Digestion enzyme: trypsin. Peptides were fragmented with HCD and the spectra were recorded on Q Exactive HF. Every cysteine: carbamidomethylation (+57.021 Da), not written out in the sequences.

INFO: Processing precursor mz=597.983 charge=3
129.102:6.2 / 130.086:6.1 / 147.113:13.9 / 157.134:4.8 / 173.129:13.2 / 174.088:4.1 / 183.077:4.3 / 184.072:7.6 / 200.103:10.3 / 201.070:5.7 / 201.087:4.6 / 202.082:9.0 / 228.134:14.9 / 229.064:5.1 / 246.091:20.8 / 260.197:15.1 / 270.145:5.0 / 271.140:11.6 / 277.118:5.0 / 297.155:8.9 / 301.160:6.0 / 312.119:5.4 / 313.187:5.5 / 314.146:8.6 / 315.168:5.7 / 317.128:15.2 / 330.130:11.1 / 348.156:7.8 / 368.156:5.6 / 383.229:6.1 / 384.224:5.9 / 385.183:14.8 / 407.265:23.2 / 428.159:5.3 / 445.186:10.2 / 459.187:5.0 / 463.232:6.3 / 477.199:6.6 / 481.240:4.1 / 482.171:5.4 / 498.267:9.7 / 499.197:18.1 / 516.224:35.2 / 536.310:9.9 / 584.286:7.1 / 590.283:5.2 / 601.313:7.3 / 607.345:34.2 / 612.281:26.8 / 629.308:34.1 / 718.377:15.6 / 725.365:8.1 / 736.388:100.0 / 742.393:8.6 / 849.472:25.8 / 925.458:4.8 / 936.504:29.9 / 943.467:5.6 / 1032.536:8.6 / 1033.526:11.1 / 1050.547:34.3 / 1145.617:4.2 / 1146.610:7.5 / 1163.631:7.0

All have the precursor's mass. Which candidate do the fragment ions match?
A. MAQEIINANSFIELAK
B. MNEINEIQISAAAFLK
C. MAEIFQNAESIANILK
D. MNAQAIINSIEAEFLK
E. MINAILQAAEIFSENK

Answer: D
How many b and y ions does each candidate match? 1 for A, 4 for B, 2 for C, 17 for D and 1 for E.

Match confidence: high
Peak identities:
147.113 y(1)
260.197 y(2)
407.265 y(3)
536.310 y(4)
607.345 y(5)
736.388 y(6)
849.472 y(7)
936.504 y(8)
1050.547 y(9)
1163.631 y(10)
246.091 b(2)
317.128 b(3)
445.186 b(4)
516.224 b(5)
629.308 b(6)
742.393 b(7)
943.467 b(9)
129.102 y(1)-H2O
130.086 y(1)-NH3
718.377 y(6)-H2O
1032.536 y(9)-H2O
1033.526 y(9)-NH3
1145.617 y(10)-H2O
1146.610 y(10)-NH3
229.064 b(2)-NH3
428.159 b(4)-NH3
499.197 b(5)-NH3
612.281 b(6)-NH3
725.365 b(7)-NH3
925.458 b(9)-H2O
601.313 a(6)
174.088 internal NS-CO
183.077 internal EA-H2O
184.072 internal NS-H2O
200.103 internal AQ
201.087 internal EA
202.082 internal NS
228.134 internal IN
271.140 internal AQA
277.118 internal EF
297.155 internal INS-H2O
312.119 internal EAE-H2O
313.187 internal QAI
314.146 internal NAQ
315.168 internal INS
330.130 internal EAE
348.156 internal AEF
384.224 internal AQAI
385.183 internal NAQA
477.199 internal EAEF